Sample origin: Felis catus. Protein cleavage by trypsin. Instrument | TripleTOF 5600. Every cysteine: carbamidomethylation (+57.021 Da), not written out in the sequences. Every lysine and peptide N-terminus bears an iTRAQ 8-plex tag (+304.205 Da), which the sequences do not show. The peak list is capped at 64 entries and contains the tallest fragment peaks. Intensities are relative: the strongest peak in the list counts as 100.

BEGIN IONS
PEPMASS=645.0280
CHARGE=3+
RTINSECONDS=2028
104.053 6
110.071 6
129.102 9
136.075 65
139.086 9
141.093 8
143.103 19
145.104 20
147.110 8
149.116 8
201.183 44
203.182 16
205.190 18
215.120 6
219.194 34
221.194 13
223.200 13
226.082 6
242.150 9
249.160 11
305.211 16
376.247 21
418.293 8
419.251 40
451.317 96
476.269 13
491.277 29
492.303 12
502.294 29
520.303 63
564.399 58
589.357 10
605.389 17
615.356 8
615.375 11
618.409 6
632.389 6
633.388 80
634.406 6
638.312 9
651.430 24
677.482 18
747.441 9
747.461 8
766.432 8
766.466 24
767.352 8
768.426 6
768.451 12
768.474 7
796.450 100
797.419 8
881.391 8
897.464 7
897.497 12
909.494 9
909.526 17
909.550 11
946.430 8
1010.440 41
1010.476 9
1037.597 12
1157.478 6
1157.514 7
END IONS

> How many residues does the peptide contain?
Length: 11 residues.

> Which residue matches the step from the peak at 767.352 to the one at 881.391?
Taking the difference yields 114.039, in agreement with asparagine (N), residue mass 114.043.

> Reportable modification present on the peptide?
Yes. The peptide carries the following: oxidation on M3.

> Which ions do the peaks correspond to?
y1 +K 451.317, y2 +I 564.399, y3 +L 677.482, b1 +A 376.247, b2 +D 491.277, b3 +M[Oxidation] 638.312, b4 +E 767.352, b5 +N 881.391, b6 +E 1010.440, b7 +F 1157.514, M immonium 104.053, tag ion 305.211

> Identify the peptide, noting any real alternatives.
ADM[Oxidation]ENEFVLIK [0.90]

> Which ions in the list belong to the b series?
b1, b2, b3, b4, b5, b6 and b7.

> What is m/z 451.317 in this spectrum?
The signal at m/z 451.317 is annotated y1: the last residue (K), charge 1+.

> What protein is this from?
Keratin, type II cytoskeletal 8 (KRT8, A0ABI8AMH6), residues 232 to 242.

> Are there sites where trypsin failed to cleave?
None were missed.